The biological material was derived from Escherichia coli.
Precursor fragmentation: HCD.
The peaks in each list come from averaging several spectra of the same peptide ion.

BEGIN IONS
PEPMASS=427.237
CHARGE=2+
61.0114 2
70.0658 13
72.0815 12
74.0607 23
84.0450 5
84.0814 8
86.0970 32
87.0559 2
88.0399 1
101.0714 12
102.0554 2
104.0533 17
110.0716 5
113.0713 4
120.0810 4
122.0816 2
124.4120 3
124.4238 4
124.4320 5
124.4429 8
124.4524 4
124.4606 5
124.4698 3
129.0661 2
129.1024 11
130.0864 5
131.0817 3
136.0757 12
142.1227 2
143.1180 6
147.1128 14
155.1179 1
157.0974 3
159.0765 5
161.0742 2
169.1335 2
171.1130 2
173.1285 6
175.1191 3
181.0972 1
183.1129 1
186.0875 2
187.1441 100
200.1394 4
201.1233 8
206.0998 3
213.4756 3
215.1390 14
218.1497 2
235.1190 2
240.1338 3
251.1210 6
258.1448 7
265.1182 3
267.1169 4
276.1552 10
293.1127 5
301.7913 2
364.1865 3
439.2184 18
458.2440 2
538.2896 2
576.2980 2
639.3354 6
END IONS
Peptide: TLTVYEK, confident, 99%
Modified residues: none; Elemental formula: C39H64N8O13; Intensity explained: 66%; Bonds covered: 5 of 6; Organism: Escherichia coli
Assignments:
imm. V: 72.0815
a1: 74.0607
imm. E-H2O: 84.0450
imm. K-NH3: 84.0814
imm. L/I: 86.0970
imm. E: 102.0554
y1-H2O: 129.1024
y1-NH3: 130.0864
imm. Y: 136.0757
y1: 147.1128
int. TV-CO: 173.1285
int. TV-H2O: 183.1129
a2: 187.1441
int. TV: 201.1233
b2: 215.1390
y2-H2O: 258.1448
int. YE-CO: 265.1182
y2: 276.1552
int. YE: 293.1127
int. TVY: 364.1865
y3: 439.2184
y4: 538.2896
y5: 639.3354